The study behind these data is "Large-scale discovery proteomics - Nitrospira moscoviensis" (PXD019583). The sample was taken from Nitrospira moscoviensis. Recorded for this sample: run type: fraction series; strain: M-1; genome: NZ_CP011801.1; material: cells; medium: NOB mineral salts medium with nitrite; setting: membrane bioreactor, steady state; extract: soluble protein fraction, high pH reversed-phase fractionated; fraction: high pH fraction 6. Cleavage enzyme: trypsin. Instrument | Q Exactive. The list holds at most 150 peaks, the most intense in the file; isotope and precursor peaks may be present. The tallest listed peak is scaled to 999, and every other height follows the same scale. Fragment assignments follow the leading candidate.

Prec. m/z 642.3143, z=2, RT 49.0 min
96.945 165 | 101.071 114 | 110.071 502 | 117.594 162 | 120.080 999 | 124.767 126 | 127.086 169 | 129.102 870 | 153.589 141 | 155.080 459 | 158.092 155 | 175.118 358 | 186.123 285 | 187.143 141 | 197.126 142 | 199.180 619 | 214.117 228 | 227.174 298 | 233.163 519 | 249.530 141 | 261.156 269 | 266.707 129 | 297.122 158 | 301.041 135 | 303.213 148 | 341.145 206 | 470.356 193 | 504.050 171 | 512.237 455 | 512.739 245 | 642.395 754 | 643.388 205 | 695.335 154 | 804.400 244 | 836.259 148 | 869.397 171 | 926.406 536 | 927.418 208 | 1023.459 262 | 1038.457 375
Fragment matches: 869.397 = y9 | 926.406 = y10 +G | 512.237 = y11++ +P | 261.156 = b2 +FL | 1023.459 = b10 | 129.102 = y1-H2O | 233.163 = a2 | 120.080 = imm(F) | 512.739 = y11++ isotope
Peptide candidates:
1. FLPGADTSSFGGK, 90%
Modified residues: none; Elemental formula: C58H86N14O19; Mass error: -4.1 ppm; Cleavages seen: 4 of 12; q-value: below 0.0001; Source protein: ChrR-like cupin domain-containing protein (NITMOv2_2323, A0A0K2GCR3); Protein positions: 50-62; Species: Nitrospira moscoviensis; Neutral mass: 1282.614 Da; Order taken from the database: F1-L2, A5-F10, G11-K13